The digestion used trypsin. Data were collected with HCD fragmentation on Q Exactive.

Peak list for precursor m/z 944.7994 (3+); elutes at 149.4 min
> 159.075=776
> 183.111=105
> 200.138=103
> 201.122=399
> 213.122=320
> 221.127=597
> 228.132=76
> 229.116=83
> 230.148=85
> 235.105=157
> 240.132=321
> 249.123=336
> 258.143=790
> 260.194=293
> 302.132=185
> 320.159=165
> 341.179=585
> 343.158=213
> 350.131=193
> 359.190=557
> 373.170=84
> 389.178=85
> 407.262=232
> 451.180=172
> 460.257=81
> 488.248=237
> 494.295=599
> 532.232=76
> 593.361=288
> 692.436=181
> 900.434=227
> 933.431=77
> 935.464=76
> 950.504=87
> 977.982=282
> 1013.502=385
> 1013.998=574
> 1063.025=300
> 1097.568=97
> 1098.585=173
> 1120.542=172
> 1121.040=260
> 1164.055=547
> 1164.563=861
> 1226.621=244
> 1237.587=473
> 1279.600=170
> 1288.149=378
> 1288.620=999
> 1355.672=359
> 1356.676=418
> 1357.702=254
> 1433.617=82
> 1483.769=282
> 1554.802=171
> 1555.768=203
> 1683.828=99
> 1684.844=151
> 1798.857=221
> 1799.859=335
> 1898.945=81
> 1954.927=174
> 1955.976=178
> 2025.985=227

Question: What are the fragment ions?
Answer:
m/z 260.194: y2 +LK
m/z 407.262: y3 +F
m/z 494.295: y4 +S
m/z 593.361: y5 +V
m/z 692.436: y6 +V
m/z 950.504: y8 +EE
m/z 1097.568: y9 +F
m/z 1226.621: y10 +E
m/z 1355.672: y11 +E
m/z 1483.769: y12 +K
m/z 1554.802: y13 +A
m/z 1683.828: y14 +E
m/z 1798.857: y15 +D
m/z 1954.927: y17 +GV
m/z 977.982: y17(2+)
m/z 2025.985: y18 +A
m/z 1013.502: y18(2+)
m/z 1063.025: y19(2+) +V
m/z 1120.542: y20(2+) +D
m/z 1164.055: y21(2+) +S
m/z 1237.587: y22(2+) +F
m/z 159.075: b2 +TG
m/z 258.143: b3 +V
m/z 359.190: b4 +T
m/z 1279.600: y23-NH3(2+)
m/z 240.132: b3-H2O
m/z 341.179: b4-H2O
m/z 488.248: b5-H2O
m/z 933.431: b18-NH3(2+)
m/z 230.148: a3
m/z 183.111: internal-VT-H2O
m/z 200.138: internal-AK
m/z 201.122: internal-VT
m/z 221.127: internal-TF-CO
m/z 228.132: internal-VAG
m/z 229.116: internal-EV
m/z 235.105: internal-FS
m/z 249.123: internal-TF
m/z 302.132: internal-SDV
m/z 343.158: internal-DVAG
m/z 350.131: internal-FSD
m/z 373.170: internal-SDVA
m/z 451.180: internal-TFSD
m/z 1013.998: y18(2+) M+1
m/z 1121.040: y20(2+) M+1
m/z 1164.563: y21(2+) M+1
m/z 1356.676: y11 M+1
m/z 1684.844: y14 M+1
m/z 1799.859: y15 M+1

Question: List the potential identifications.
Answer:
1. TGVTFSDVAGVDEAKEEFEEVVSFLK (99%)

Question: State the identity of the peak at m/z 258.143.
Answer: The signal at m/z 258.143 corresponds to b3, namely the first 3 residues (TGV), charge 1+.

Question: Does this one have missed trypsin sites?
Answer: Missed cleavage count: 1; located after K15.